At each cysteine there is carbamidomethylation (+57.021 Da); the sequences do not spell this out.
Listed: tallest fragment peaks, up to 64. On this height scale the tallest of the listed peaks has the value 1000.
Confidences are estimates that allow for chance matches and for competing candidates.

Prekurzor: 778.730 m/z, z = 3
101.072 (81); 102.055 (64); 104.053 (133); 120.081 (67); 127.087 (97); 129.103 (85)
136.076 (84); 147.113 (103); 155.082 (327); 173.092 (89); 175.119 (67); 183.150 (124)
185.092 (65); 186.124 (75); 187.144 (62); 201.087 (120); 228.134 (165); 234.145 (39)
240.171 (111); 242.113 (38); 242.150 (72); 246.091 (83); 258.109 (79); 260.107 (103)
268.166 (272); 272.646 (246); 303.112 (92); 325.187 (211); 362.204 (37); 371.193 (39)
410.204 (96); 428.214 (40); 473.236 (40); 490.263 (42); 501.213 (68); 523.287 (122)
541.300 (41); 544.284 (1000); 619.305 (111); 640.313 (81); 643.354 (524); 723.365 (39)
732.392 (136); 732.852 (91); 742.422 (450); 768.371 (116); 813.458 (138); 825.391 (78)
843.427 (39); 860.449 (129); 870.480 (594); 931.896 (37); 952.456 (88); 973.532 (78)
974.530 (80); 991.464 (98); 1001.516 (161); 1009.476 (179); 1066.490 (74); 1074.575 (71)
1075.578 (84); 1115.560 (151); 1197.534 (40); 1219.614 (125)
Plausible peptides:
- GPIPSGMQGPSPINMGAVVPQGSR | 99%
Modifications: none
Calculated mass: 2333.1620 Da
Matched intensity: 69%
Cleavages seen: 14 of 23
From protein: Cleavage stimulation factor subunit 2 (CSTF2, P33240)
Species: Homo sapiens
Observed mass: 2333.168 Da
Peak assignments: 175.119 (y1 +R); 544.284 (y5); 272.646 (y5++); 643.354 (y6 +V); 742.422 (y7 +V); 813.458 (y8 +A); 870.480 (y9 +G); 1001.516 (y10 +M); 1115.560 (y11 +N); 155.082 (b2 +GP); 268.166 (b3 +I); 640.313 (b7); 768.371 (b8 +Q); 825.391 (b9 +G); 1009.476 (b11 +PS); 1219.614 (b13 +PI); 991.464 (b11-H2O); 127.087 (a2); 240.171 (a3); 185.092 (internal-PS); 228.134 (internal-IN); 242.113 (internal-PSG); 246.091 (internal-NM); 260.107 (internal-MQ); 303.112 (internal-NMG); 325.187 (internal-PIN); 501.213 (internal-PSGMQ); 101.072 (imm(Q)); 104.053 (imm(M))

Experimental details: The sample comes from Homo sapiens. Experimental condition: strain: K562; material: nuclear fraction; extract: total protein; method: nanoLC-MS/MS Q Exactive Plus, data-dependent. Digestion of the proteins employed trypsin. The fragments were produced by HCD.